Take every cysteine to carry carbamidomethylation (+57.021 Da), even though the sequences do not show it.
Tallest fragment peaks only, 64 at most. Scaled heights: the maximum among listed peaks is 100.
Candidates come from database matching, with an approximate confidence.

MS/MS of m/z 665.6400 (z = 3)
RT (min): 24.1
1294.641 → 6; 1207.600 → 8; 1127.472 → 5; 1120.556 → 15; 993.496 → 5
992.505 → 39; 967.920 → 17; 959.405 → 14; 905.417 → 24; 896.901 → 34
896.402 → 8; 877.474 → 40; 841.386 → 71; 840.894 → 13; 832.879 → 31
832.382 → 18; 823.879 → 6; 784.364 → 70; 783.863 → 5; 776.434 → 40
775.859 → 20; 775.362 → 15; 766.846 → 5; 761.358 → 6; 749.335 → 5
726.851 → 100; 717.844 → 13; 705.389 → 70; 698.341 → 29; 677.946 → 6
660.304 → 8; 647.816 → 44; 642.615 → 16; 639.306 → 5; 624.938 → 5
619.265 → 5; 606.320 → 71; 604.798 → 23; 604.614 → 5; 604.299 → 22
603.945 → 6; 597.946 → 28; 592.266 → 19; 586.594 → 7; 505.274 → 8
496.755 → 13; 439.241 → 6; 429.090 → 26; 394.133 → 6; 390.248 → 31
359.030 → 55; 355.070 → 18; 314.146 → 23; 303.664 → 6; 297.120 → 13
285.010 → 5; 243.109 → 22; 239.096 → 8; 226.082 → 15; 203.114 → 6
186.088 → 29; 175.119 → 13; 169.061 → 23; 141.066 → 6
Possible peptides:
#1 ANQNN(+0.98)GTSSQDTAVTDSKR - probable
Formula: C76H127N27O36
Calculated mass: 1993.8937 Da
Explained intensity: 75%
Cleavages seen: 16 of 18
Source protein: Myelin basic protein (MBP, P02686)
Position in protein: 51-69
Order taken from the database: A1-N2, S17-K18
Annotated peaks:
b2-17: 169.06
y1: 175.12
b2: 186.09
int NQ: 243.11
b3-17: 297.12
y5^2+: 303.66
b3: 314.15
y3: 390.25
y8^2+: 439.24
y9^2+: 496.76
y4: 505.27
y17^3+: 603.95
y11^2+: 604.30
y11^2+ isotope: 604.80
y5: 606.32
y12-17^2+: 639.31
y12^2+: 647.82
y13^2+: 698.34
y6: 705.39
y14-18^2+: 717.84
y14^2+: 726.85
y15-18^2+: 775.36
y15-18^2+ isotope: 775.86
y7: 776.43
y15^2+: 784.36
y16-18^2+: 832.38
y16-17^2+: 832.88
y16^2+: 841.39
y8: 877.47
y17-18^2+: 896.40
y17-17^2+: 896.90
y17^2+: 905.42
y9: 992.51
y10: 1120.56
y11: 1207.60

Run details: The sample is from Homo sapiens. Fragmentation type: HCD.